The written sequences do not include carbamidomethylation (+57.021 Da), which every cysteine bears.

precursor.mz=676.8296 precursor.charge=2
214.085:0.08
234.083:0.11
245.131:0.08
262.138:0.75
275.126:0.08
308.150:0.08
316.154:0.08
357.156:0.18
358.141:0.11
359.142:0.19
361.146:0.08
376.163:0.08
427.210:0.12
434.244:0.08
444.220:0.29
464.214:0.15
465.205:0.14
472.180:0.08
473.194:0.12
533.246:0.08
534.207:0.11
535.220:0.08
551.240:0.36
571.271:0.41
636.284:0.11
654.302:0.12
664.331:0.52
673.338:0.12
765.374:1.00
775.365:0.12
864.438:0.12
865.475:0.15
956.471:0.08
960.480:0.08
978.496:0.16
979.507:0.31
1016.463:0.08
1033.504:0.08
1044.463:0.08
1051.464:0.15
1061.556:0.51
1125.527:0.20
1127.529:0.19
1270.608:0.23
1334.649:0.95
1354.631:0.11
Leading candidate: QVM[Oxidation]NVTLSSDSR
P(correct): 0.99
Elemental formula: C53H93N17O22S | Matched intensity: 33% | Backbone bonds with an ion: 7 of 11 | Observed mass: 1351.645 Da
Peak identities: 357.156 -> b3-18, 358.141 -> b3-17, 464.214 -> y4, 472.180 -> b4-17, 534.207 -> y5-17, 551.240 -> y5, 664.331 -> y6, 765.374 -> y7, 864.438 -> y8, 960.480 -> y9-18, 978.496 -> y9, 1125.527 -> y10

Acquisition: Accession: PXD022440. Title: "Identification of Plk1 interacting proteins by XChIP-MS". The sample was prepared from Xenopus laevis. Conditions of this sample: material: chromatin immunoprecipitate from sperm nuclei replicated in egg extract; extract: formaldehyde cross-linked chromatin immunoprecipitation, in-gel tryptic digest. Proteolysis: trypsin. Run on TripleTOF 4600.